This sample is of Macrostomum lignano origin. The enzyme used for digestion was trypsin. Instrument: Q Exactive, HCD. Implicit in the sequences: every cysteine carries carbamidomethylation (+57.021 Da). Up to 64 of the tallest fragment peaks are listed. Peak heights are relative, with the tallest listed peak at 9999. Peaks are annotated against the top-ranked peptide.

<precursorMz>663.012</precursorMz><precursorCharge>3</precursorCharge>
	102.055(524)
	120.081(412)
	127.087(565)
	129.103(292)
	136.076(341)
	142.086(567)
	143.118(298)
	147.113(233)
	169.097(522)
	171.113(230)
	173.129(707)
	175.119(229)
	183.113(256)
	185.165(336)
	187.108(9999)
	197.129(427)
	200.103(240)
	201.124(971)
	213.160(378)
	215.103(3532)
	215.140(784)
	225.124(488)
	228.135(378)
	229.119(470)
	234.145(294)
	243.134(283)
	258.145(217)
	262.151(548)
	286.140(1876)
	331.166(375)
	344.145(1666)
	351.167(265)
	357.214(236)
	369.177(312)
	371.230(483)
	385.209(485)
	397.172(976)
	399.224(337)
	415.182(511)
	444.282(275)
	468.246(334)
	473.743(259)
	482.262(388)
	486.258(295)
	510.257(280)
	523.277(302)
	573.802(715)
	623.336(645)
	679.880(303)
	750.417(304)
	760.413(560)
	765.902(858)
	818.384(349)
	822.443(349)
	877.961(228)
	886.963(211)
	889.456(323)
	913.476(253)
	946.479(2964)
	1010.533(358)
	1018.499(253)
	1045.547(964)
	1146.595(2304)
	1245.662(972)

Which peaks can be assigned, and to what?
147.113 [y1], 234.145 [y2], 444.282 [y4], 760.413 [y6], 889.456 [y7], 946.479 [y8], 473.743 [y8^2], 1045.547 [y9], 523.277 [y9^2], 1146.595 [y10], 573.802 [y10^2], 1245.662 [y11], 623.336 [y11^2], 679.880 [y12^2], 765.902 [y14^2], 822.443 [y15^2], 886.963 [y16^2], 215.103 [b2], 344.145 [b3], 129.103 [y1-H2O], 877.961 [y16-H2O^2], 187.108 [a2], 143.118 [LG-CO internal], 171.113 [LG internal], 173.129 [VT-CO internal], 183.113 [VT-H2O internal], 185.165 [IV-CO internal], 201.124 [VT internal], 213.160 [IV internal], 215.140 [EL-CO internal], 225.124 [EL-H2O internal], 229.119 [VE internal], 243.134 [EL internal], 258.145 [TVG internal], 286.140 [LGD internal], 357.214 [VTVG internal], 385.209 [GDIV internal], 399.224 [VELG internal], 415.182 [ELGD internal], 102.055 [Imm-E]

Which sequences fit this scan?
DVELGDIVTVGECRPLSK [0.99]